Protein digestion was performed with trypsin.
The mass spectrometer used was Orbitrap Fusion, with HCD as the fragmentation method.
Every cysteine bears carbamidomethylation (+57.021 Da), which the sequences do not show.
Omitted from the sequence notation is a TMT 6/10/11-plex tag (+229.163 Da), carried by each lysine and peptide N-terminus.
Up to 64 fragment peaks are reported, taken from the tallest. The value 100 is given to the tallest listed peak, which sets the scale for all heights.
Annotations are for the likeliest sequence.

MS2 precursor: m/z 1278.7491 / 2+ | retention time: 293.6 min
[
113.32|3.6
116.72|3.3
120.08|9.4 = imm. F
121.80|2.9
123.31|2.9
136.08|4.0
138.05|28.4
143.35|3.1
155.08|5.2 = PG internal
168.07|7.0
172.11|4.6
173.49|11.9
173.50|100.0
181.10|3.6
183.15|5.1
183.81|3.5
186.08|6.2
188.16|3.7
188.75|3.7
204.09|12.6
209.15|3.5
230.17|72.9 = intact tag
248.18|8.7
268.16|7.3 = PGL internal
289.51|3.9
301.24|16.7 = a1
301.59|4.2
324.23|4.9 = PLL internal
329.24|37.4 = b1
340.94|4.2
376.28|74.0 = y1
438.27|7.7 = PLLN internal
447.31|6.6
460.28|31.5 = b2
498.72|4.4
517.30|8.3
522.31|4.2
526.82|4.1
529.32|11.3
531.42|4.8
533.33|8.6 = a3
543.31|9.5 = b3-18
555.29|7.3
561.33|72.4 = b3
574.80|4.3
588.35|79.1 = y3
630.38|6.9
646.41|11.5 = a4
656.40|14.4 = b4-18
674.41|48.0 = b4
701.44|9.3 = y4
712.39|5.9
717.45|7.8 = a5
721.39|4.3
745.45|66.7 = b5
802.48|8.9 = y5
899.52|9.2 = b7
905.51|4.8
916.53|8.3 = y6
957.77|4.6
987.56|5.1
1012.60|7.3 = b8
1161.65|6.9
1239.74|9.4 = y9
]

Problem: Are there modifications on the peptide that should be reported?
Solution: Nope.

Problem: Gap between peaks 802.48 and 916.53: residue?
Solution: For a gap of 114.05, the match is asparagine (N), with residue mass 114.04.

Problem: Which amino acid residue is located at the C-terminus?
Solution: Lysine, written K.

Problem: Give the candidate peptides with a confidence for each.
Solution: VMTIAPGLFGTPLLNTLPDK, near certain

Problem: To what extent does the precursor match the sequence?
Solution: We calculate m/z 1278.7474, so the error is +1.3 ppm.